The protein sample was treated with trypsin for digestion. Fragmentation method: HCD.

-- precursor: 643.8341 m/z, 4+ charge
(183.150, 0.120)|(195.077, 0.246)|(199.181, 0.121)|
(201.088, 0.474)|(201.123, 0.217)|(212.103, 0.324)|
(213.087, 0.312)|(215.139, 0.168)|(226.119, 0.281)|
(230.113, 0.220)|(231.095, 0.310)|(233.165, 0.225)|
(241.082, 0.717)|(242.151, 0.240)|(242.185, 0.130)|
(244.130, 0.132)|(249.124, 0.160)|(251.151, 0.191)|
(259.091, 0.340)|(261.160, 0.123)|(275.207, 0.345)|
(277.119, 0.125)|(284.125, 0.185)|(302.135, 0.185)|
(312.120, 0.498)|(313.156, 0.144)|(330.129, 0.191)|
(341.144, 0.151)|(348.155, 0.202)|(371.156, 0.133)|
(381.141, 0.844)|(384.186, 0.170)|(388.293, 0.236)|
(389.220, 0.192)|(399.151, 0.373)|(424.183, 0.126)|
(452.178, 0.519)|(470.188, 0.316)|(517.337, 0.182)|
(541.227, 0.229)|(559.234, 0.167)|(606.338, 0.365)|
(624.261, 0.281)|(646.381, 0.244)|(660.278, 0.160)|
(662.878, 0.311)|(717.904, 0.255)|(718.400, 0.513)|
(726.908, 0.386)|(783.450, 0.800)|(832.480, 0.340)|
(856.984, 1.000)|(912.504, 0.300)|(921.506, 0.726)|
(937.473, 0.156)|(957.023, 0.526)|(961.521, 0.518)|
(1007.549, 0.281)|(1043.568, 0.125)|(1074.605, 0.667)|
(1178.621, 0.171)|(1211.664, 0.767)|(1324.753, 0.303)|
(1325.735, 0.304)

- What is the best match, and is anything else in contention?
  1. EEASAATAEFLQLHLESVEELKK (0.99)

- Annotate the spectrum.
  275.207 y2+, 388.293 y3+, 517.337 y4+, 646.381 y5+, 832.480 y7+, 961.521 y8+, 1074.605 y9+, 1211.664 y10+, 606.338 y10++, 1324.753 y11+, 662.878 y11++, 726.908 y12++, 783.450 y13++, 856.984 y14++, 921.506 y15++, 957.023 y16++, 1007.549 y17++, 259.091 b2+, 330.129 b3+, 559.234 b6+, 660.278 b7+, 717.904 y12-H2O++, 718.400 y12-NH3++, 912.504 y15-H2O++, 241.082 b2-H2O+, 312.120 b3-H2O+, 399.151 b4-H2O+, 470.188 b5-H2O+, 541.227 b6-H2O+, 231.095 a2+, 302.135 a3+, 201.088 internal EA, 212.103 internal ASA-H2O, 226.119 internal AAT-H2O, 230.113 internal ASA, 233.165 internal FL-CO, 242.151 internal LQ, 242.185 internal LK, 244.130 internal AAT, 249.124 internal EF-CO, 251.151 internal LH, 261.160 internal FL, 277.119 internal EF, 348.155 internal AEF, 389.220 internal FLQ

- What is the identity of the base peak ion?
  m/z 856.984 represents y14++, namely the last 14 residues (FLQLHLESVEELKK), charge 2+.

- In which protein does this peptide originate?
  Syntaxin-17 (STX17, P56962), residues 96 to 118.

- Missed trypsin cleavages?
  1; cleavage was missed after K22.